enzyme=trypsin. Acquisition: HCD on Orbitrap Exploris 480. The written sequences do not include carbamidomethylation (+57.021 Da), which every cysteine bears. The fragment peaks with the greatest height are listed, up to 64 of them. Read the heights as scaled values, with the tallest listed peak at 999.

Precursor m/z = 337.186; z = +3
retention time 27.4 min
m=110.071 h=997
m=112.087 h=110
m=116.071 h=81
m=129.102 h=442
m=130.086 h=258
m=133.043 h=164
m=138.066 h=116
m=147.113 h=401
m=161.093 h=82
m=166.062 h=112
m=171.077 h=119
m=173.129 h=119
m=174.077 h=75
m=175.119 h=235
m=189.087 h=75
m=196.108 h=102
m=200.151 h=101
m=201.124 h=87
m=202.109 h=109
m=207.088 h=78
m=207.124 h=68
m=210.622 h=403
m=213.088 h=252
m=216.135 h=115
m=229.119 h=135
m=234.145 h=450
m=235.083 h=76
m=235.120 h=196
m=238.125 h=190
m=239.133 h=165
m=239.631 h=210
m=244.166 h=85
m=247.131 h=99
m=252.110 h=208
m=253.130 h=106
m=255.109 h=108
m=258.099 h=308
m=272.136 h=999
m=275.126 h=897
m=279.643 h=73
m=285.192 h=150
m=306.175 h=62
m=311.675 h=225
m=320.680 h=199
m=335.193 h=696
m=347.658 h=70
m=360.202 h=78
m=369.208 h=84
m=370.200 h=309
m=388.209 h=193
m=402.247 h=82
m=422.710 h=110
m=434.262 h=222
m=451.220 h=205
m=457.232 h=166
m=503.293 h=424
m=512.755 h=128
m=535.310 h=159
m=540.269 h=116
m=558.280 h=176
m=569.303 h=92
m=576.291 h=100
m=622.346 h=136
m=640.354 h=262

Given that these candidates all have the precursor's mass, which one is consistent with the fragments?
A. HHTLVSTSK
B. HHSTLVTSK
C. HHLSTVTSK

(C)

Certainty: 99%
Matched peaks:
* 110.071 = H immonium
* 275.126 = b2
* 335.193 = y3
* 234.145 = y2
* 129.102 = y1-H2O
* 147.113 = y1
* 370.200 = b3-H2O
* 130.086 = y1-NH3
* 311.675 = y6++
* 434.262 = y4
* 388.209 = b3
* 238.125 = b4++
* 558.280 = b5-H2O
* 457.232 = b4-H2O
* 535.310 = y5
* 622.346 = y6
* 229.119 = b4-H2O++
* 173.129 = int. LS-CO
* 171.077 = int. ST-H2O
* 138.066 = b2++
* 216.135 = y2-H2O
* 576.291 = b5
* 247.131 = a2
* 201.124 = int. LS
* 161.093 = int. ST-CO
* 189.087 = int. ST
* 279.643 = b5-H2O++